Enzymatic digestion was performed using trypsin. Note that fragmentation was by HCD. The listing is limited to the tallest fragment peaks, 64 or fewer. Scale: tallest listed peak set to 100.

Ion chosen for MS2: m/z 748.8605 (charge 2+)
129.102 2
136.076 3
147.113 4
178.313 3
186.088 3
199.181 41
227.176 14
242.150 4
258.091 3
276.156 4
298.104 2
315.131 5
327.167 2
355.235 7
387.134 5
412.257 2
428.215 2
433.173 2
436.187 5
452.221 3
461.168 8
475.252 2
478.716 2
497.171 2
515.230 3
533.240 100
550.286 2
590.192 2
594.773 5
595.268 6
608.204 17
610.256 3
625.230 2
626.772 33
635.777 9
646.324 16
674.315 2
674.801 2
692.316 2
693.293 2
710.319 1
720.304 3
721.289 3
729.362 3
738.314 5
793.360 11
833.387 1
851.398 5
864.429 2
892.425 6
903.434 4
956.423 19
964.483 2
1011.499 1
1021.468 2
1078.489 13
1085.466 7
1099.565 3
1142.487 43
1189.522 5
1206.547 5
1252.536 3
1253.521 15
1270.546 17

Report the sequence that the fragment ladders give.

A neutral mass of 1495.706 Da follows from the precursor at m/z 748.8605 with charge 2+.

Beginning at water plus a proton (19.018), read the y ions from the C-terminus:
y1 147.113: +128.095 = K
y2 276.156: +129.043 = E
y3 436.187: +160.031 = C(+57.02)
y4 533.240: +97.053 = P
y5 646.324: +113.084 = L/I
y6 793.360: +147.036 = M(+15.99)
y7 956.423: +163.063 = Y
y8 1085.466: +129.043 = E
y9 1142.487: +57.021 = G
y10 1270.546: +128.059 = Q
Between the last y ion and the whole peptide (MH+): 226.17 = a mass that would fit L/I + L/I

b ladder, starting at 1.007 for a proton, read from the N-terminus:
b2 227.176: +226.169 = a mass that would fit L/I + L/I
b3 355.235: +128.059 = Q
b4 412.257: +57.022 = G
b ion 851.398: +439.141 = a stretch that the mass alone does not identify
b ion 964.483: +113.085 = L/I

That gives [gap 226.169]QGEYM(ox)LPC(cam)EK; these steps do not settle the rest. I and L are not distinguished.

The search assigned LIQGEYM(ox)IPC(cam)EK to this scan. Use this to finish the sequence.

Gap 226.169 -> LI (226.168)
The peptide's calculated mass is 1495.705 Da.

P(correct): 0.99
Annotated peaks: y1-H2O at 129.102, immonium Y at 136.076, y1 at 147.113, int QG at 186.088, a2 at 199.181, b2 at 227.176, int IQ at 242.150, int PC(cam) at 258.091, y2 at 276.156, int QGE at 315.131, b3 at 355.235, int PC(cam)E at 387.134, b4 at 412.257, int IQGE at 428.215, y3 at 436.187, y7²⁺ at 478.716, int GEYM(ox) at 497.171, y4-H2O at 515.230, y4 at 533.240, y10-H2O²⁺ at 626.772, y10²⁺ at 635.777, y5 at 646.324, y11²⁺ at 692.316, y6-CH4SO at 729.362, y6 at 793.360, b7-H2O at 833.387, b7 at 851.398, y7-CH4SO at 892.425, y7 at 956.423, b8 at 964.483, y8-CH4SO at 1021.468, y9-CH4SO at 1078.489, y8 at 1085.466, y9 at 1142.487, y10-CH4SO at 1206.547, y10-H2O at 1252.536, y10-NH3 at 1253.521, y10 at 1270.546